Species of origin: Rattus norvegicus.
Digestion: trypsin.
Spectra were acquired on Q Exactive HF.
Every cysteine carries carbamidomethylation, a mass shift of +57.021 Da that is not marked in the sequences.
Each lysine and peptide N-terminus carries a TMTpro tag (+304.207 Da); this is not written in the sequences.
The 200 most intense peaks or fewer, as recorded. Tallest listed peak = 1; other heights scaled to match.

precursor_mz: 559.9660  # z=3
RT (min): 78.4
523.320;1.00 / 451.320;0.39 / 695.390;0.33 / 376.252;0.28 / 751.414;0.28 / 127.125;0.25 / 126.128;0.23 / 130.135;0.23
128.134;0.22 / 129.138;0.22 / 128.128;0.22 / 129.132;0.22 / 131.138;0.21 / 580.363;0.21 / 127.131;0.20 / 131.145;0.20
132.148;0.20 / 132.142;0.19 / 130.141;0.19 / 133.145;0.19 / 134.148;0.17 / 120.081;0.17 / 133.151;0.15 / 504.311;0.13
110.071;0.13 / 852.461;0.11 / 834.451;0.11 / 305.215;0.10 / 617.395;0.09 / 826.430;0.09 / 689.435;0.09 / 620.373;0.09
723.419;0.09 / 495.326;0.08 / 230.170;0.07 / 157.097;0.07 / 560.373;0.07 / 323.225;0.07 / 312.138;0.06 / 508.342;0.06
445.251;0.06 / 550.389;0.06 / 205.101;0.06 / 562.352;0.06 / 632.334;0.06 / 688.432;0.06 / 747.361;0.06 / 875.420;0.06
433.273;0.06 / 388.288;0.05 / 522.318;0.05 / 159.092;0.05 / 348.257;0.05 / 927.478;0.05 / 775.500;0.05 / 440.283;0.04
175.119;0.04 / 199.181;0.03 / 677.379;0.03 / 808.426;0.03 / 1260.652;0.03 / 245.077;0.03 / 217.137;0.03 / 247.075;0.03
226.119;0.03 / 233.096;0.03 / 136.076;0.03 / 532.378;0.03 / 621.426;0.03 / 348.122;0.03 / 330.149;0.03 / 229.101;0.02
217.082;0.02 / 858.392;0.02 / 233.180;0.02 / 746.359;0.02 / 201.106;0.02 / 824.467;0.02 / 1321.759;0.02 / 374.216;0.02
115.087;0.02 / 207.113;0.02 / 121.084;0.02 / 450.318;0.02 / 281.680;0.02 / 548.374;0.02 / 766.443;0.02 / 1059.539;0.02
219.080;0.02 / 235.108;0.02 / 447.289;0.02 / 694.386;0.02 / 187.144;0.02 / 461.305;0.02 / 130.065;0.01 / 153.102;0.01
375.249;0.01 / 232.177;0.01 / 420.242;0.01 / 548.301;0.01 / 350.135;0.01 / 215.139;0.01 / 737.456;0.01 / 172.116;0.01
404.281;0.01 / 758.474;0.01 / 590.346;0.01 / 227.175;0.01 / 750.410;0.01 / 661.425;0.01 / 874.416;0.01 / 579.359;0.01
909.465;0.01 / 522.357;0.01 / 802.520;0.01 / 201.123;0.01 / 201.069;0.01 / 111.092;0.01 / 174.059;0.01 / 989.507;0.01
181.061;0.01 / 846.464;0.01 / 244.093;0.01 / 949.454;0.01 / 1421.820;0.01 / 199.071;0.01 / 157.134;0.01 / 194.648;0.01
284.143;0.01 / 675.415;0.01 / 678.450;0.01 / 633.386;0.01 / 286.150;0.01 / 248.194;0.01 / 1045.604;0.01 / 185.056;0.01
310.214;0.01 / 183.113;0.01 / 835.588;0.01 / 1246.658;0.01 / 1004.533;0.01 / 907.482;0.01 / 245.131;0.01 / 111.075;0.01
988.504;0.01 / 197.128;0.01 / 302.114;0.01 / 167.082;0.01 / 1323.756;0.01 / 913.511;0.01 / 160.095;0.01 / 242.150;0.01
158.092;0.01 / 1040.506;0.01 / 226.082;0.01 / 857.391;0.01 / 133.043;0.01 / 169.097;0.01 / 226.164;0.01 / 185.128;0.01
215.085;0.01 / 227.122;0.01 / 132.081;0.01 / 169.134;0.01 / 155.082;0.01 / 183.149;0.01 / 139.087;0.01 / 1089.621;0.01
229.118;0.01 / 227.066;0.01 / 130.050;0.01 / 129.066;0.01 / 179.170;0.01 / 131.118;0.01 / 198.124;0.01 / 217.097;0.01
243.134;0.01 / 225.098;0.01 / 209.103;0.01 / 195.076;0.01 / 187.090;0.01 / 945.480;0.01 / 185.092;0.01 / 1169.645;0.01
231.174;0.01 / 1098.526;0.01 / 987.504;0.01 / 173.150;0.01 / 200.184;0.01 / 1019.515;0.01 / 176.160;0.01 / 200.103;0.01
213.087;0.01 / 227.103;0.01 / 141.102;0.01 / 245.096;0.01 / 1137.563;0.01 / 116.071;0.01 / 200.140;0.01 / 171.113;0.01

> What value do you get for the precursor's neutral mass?
1676.876 Da, where the mass equals 3 times (m/z − 1.00728).

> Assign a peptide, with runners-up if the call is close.
AFPMTMDEK
Est. probability: 99%
Lower-ranked matches: nothing close

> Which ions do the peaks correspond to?
451.32 -> y1; 226.16 -> y1^2; 580.36 -> y2; 695.39 -> y3; 826.43 -> y4; 927.48 -> y5; 376.25 -> b1; 523.32 -> b2; 620.37 -> b3; 751.41 -> b4; 852.46 -> b5; 1098.53 -> b7; 562.35 -> y2-H2O; 281.68 -> y2-H2O^2; 677.38 -> y3-H2O; 808.43 -> y4-H2O; 909.47 -> y5-H2O; 1040.51 -> y6-H2O; 1137.56 -> y7-H2O; 834.45 -> b5-H2O; 348.26 -> a1; 495.33 -> a2; 723.42 -> a4; 824.47 -> a5; 201.11 -> int. PM-CO; 205.10 -> int. MT-CO; 215.09 -> int. MT-H2O; 217.08 -> int. DE-CO; 219.08 -> int. MD-CO; 227.07 -> int. DE-H2O; 229.10 -> int. PM; 233.10 -> int. MT; 245.08 -> int. DE; 247.08 -> int. MD; 312.14 -> int. PMT-H2O; 330.15 -> int. PMT; 348.12 -> int. TMD; 120.08 -> imm F; 305.22 -> cleaved tag; 126.13 -> reporter ion; 127.13 -> reporter ion; 127.13 -> reporter ion; 128.13 -> reporter ion; 128.13 -> reporter ion; 129.13 -> reporter ion; 129.14 -> reporter ion; 130.14 -> reporter ion; 130.14 -> reporter ion; 131.14 -> reporter ion; 131.15 -> reporter ion; 132.14 -> reporter ion; 132.15 -> reporter ion; 133.15 -> reporter ion; 133.15 -> reporter ion; 134.15 -> reporter ion; 121.08 -> imm F+i

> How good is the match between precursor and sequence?
theoretical_mz=559.9660; error=-0.1 ppm.

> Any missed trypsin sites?
It has none.